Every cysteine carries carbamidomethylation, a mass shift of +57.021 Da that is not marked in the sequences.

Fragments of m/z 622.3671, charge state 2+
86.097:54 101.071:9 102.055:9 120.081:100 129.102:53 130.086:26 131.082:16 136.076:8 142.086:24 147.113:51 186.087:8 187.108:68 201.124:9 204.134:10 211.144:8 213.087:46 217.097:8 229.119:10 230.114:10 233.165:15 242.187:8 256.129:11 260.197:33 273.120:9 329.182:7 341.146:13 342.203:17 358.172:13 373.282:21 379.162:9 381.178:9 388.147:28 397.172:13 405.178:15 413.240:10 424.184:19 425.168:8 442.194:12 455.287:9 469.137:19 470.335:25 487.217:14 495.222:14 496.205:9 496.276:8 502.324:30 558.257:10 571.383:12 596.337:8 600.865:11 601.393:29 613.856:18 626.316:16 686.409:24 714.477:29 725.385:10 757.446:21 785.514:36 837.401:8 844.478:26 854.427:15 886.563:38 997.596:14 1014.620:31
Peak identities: none made
Matches: unknown

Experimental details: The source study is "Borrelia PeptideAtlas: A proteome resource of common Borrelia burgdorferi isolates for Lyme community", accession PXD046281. Derived from Borreliella burgdorferi. Experimental condition: run type: fraction series; strain: B31-5A4; extract: total proteome, high pH reversed-phase fractionation; fraction: fraction 3.